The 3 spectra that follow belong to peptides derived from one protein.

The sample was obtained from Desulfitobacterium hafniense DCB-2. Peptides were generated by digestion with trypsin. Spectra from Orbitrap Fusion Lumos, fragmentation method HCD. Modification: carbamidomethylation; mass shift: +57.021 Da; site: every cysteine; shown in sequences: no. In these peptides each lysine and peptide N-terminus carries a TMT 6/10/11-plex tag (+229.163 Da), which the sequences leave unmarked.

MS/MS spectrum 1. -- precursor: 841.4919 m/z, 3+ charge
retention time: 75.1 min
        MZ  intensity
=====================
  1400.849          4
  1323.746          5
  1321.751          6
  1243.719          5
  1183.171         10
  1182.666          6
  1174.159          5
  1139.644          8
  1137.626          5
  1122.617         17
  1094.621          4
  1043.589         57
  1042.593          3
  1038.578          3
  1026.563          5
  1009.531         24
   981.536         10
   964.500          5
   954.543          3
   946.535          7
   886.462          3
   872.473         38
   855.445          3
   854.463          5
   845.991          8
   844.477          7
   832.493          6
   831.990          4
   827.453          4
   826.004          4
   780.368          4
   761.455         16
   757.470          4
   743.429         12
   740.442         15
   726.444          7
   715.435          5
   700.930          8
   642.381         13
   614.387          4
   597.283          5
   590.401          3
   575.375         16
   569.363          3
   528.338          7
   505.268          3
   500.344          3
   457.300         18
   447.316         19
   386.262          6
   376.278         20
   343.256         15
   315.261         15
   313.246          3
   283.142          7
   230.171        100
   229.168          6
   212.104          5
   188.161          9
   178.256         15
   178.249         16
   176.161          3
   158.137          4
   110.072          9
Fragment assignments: 376.278 y(1) | 447.316 y(2) | 575.375 y(3) | 761.455 y(4) | 832.493 y(5) | 946.535 y(6) | 1043.589 y(7) | 1400.849 y(8) | 700.930 y(8)^2 | 757.470 y(9)^2 | 826.004 y(10)^2 | 343.256 b(1) | 457.300 b(2) | 528.338 b(3) | 642.381 b(4) | 743.429 b(5) | 872.473 b(6) | 1009.531 b(7) | 505.268 b(7)^2 | 1122.617 b(8) | 740.442 b(9)^2 | 845.991 b(11)^2 | 1038.578 b(14)^2 | 1026.563 y(7)-NH3 | 854.463 b(6)-H2O | 855.445 b(6)-NH3 | 315.261 a(1) | 500.344 a(3) | 614.387 a(4) | 715.435 a(5) | 844.477 a(6) | 981.536 a(7) | 1094.621 a(8) | 212.104 int(PN) | 283.142 int(PNA) | 569.363 int(KPN) | 597.283 int(PNAWQ) | 110.072 imm(H) | 230.171 whole tag
Best hit: INANTEHLKPNAWQAK
Est. probability: 0.99

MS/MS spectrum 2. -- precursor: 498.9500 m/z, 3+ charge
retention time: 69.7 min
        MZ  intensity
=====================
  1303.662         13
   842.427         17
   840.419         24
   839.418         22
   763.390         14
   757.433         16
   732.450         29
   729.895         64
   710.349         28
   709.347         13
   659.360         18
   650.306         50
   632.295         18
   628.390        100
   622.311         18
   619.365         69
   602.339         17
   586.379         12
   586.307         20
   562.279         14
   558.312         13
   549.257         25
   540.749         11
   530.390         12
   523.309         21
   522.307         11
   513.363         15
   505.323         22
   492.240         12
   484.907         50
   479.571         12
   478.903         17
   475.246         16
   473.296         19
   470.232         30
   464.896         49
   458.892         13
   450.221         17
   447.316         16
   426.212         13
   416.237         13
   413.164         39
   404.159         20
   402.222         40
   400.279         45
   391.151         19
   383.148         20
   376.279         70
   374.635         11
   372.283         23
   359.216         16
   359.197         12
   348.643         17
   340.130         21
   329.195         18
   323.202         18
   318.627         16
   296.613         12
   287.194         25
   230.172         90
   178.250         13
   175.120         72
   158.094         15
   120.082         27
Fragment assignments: 376.279 y(1) | 505.323 y(2) | 619.365 y(3) | 732.450 y(4) | 287.194 b(1) | 402.222 b(2) | 549.257 b(3) | 650.306 b(4) | 763.390 b(5) | 602.339 y(3)-NH3 | 586.307 b(4)-CH4SO | 632.295 b(4)-H2O | 622.311 a(4) | 230.172 whole tag
Best hit: GDM[Oxidation]TIINEK
Est. probability: 0.99

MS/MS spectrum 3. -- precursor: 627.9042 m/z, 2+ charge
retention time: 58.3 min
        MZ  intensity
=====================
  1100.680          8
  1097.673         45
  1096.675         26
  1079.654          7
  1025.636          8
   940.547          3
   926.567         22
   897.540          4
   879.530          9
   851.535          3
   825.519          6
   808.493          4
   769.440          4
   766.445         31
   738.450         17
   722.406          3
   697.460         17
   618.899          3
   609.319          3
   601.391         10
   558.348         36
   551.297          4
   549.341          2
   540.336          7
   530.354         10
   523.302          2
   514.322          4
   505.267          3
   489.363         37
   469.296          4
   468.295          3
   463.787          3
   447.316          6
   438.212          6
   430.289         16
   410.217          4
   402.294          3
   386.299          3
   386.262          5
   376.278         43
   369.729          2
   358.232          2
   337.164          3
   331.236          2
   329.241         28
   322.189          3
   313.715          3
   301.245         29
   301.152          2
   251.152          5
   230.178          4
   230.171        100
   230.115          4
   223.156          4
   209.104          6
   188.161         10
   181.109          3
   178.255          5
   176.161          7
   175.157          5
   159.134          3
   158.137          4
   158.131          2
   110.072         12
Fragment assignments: 376.278 y(1) | 489.363 y(2) | 697.460 y(4) | 825.519 y(5) | 926.567 y(6) | 463.787 y(6)^2 | 329.241 b(1) | 430.289 b(2) | 558.348 b(3) | 766.445 b(5) | 879.530 b(6) | 808.493 y(5)-NH3 | 540.336 b(3)-H2O | 301.245 a(1) | 402.294 a(2) | 530.354 a(3) | 738.450 a(5) | 851.535 a(6) | 618.899 prec-H2O^2 | 181.109 int(AH-CO) | 209.104 int(AH) | 223.156 int(HL-CO) | 230.115 int(TQ) | 251.152 int(HL) | 301.152 int(TQA) | 322.189 int(AHL) | 337.164 int(QAH) | 438.212 int(TQAH) | 110.072 imm(H) | 230.171 whole tag
Best hit: VTQAHLK
Est. probability: 0.95

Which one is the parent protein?
Rhodanese domain protein (Dhaf_1225, B8G167).

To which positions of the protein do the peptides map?
GDMTIINEK (104-112), INANTEHLKPNAWQAK (167-182), VTQAHLK (253-259).

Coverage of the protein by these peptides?
Coverage by residue: 32 of 284 (11%).